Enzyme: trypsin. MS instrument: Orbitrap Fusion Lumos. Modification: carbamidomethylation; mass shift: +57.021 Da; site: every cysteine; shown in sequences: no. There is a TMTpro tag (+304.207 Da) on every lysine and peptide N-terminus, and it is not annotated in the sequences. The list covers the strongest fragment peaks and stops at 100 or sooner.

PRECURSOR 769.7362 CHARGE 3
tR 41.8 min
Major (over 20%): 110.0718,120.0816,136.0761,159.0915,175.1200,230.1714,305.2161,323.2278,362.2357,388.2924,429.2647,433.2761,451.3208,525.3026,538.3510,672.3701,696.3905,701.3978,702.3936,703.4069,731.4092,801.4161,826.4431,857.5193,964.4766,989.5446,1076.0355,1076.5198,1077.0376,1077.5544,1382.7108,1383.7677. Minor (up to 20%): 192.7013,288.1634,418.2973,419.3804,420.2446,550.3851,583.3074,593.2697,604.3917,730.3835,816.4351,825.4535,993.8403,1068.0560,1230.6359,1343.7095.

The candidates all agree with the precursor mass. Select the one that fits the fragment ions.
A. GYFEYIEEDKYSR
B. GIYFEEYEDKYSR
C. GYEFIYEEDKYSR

Answer A: GYFEYIEEDKYSR. Tally of matched b and y ions: 11 for A, 4 for B and 8 for C.

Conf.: confident
Annotation: 120.0816 F immonium; 136.0761 Y immonium; 175.1200 y1; 305.2161 whole tag; 362.2357 b1; 429.2647 y4(2+); 525.3026 b2; 672.3701 b3; 801.4161 b4; 857.5193 y4; 964.4766 b5; 1077.5544 b6; 1230.6359 y7; 1343.7095 y8